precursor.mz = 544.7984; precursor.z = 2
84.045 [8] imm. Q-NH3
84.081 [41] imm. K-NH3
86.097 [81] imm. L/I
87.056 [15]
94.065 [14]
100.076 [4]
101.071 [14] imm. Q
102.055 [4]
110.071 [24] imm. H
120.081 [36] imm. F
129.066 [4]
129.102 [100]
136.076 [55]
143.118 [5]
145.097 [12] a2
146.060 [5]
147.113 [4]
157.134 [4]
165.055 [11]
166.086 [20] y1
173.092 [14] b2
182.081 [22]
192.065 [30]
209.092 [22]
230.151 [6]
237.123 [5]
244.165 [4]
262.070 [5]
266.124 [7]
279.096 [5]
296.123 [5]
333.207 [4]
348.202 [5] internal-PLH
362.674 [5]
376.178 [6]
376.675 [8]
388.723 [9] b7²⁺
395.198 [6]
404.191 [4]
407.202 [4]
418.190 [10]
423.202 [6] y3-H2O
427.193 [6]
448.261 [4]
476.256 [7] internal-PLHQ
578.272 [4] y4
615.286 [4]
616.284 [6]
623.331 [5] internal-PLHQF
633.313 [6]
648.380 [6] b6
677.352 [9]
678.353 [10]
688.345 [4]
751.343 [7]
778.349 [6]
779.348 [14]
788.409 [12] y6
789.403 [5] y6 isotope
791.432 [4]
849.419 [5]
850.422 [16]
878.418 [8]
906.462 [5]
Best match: ATKPLHQFF [high]
Modified residues: none | Chemical formula: C53H77N13O12 | Monoisotopic mass: 1087.5815 Da | Intensity explained: 38% | Protein's organism: Homo sapiens | Observed mass: 1087.582 Da | Residues whose order the peaks leave open: A1-T2, P4-L5

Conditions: Organism of origin: Homo sapiens. Conditions of this sample: material: kidney tumour tissue; clinical group: renal cell carcinoma; extract: HLA class I immunopeptides (W6/32 immunoprecipitation); fraction: 3. The peptides were measured without protease digestion. The experiment used Q Exactive HF as its mass spectrometer.